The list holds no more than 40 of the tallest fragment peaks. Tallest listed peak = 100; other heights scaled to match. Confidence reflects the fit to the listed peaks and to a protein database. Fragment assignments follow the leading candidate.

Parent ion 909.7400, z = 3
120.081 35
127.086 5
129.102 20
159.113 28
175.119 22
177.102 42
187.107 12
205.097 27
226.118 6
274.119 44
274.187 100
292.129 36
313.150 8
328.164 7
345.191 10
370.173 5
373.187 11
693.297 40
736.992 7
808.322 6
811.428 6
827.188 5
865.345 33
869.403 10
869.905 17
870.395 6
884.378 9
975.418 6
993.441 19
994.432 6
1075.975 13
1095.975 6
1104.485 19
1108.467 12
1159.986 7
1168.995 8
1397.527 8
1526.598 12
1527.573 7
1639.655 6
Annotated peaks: [(175.119, "y(1)"), (274.187, "y(2)"), (693.297, "y(6)"), (808.322, "y(7)"), (865.345, "y(8)"), (993.441, "y(9)"), (1108.467, "y(10)"), (205.097, "b(2)"), (292.129, "b(3)"), (274.119, "b(3)-H2O"), (177.102, "a(2)"), (313.150, "internal PSQ"), (370.173, "internal GPSQ"), (120.081, "Imm-F")]
Peptide call: GFSIEGPSQAKIEC[+57.0215]DDKGDGSC[+57.0215]DVR
Assignment confidence: 90%
Mods: carbamidomethylation on C14 and carbamidomethylation on C22; Formula: C110H175N33O44S2; Calculated monoisotopic mass: 2726.1912 Da; Precursor error: +2.6 ppm; Backbone bonds with an ion: 9 of 24; Organism: Homo sapiens; Observed mass: 2726.198 Da; Residues whose order the peaks leave open: G1-F2, I4-D15, G20-D23

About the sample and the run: Sample organism: Homo sapiens. Recorded for this sample: material: peripheral blood mononuclear cells; treatment: inflammatory stimulation plus dexamethasone; extract: nuclear proteins; method: Q Exactive LC-MS/MS. The data were collected using HCD fragmentation.